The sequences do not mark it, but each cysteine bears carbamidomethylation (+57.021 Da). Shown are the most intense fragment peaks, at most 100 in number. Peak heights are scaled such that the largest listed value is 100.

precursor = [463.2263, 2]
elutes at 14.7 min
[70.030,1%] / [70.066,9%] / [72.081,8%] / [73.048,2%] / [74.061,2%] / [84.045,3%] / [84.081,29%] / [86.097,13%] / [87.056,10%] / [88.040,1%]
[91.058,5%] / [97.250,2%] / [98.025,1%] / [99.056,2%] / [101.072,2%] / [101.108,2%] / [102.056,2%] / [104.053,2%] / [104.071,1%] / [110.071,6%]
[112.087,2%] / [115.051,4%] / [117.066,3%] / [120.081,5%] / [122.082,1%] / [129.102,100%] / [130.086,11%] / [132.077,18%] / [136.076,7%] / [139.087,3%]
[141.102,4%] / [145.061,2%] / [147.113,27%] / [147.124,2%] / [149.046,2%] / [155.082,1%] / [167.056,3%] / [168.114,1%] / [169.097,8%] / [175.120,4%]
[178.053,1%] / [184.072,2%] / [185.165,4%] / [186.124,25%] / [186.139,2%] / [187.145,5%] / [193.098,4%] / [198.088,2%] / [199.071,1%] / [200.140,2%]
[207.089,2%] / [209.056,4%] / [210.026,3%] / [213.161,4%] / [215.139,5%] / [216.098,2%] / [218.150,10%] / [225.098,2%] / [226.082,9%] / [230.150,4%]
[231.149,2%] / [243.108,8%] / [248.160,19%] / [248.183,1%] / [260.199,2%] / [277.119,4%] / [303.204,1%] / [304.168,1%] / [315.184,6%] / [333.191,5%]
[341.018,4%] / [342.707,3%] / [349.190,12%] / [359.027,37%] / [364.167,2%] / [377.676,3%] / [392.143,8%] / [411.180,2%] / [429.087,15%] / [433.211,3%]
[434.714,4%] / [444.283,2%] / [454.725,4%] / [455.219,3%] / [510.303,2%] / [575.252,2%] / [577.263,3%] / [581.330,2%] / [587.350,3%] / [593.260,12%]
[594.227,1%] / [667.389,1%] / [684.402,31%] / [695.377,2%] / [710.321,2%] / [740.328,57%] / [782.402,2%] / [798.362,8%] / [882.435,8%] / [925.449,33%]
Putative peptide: GKFEDMAK [99%]
Calculated mass: 924.4375 Da
Annotation: 147.113 -> y1 | 218.150 -> y2 | 349.190 -> y3 | 593.260 -> y5 | 740.328 -> y6 | 434.714 -> y7^2 | 186.124 -> b2 | 333.191 -> b3 | 577.263 -> b5 | 129.102 -> y1-18 | 130.086 -> y1-17 | 200.140 -> y2-18 | 575.252 -> y5-18 | 168.114 -> b2-18 | 169.097 -> b2-17 | 315.184 -> b3-18 | 925.449 -> parent | 392.143 -> int. FED | 84.045 -> imm. E-18 | 84.081 -> imm. K-17 | 88.040 -> imm. D | 101.108 -> imm. K | 102.056 -> imm. E | 104.053 -> imm. M | 120.081 -> imm. F

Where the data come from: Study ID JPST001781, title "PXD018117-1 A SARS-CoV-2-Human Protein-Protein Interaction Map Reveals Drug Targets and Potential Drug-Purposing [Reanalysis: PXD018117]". Proteins were proteolysed with trypsin. Acquisition instrument: Q Exactive Plus.